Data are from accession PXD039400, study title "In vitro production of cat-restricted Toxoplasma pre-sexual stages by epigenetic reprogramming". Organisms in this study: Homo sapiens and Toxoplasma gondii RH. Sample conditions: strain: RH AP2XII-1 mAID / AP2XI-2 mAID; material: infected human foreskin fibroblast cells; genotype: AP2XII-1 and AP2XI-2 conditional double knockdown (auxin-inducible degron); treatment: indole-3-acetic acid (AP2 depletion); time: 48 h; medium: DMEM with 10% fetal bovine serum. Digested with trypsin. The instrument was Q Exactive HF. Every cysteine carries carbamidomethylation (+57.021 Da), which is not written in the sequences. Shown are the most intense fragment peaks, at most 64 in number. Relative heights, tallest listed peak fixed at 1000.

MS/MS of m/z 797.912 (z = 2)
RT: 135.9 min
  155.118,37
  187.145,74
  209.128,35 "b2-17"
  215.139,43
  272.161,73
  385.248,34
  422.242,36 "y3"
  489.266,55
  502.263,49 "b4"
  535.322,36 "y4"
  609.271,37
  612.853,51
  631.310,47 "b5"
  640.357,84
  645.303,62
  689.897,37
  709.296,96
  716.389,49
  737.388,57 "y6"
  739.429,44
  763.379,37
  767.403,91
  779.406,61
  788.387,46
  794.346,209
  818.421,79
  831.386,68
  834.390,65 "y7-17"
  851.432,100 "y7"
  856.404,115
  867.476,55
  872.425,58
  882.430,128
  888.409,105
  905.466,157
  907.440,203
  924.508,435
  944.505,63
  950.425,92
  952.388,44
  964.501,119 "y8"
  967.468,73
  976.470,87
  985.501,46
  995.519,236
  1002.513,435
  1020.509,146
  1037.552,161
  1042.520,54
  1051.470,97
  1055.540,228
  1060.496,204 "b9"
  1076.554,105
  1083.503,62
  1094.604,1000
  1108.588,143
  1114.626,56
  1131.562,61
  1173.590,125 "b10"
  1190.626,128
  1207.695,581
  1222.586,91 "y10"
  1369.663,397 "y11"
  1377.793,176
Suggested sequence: [Delta:H(2)C(2)]-AKFEELNSDLFQK
Estimated probability: 0.75
Not ruled out: none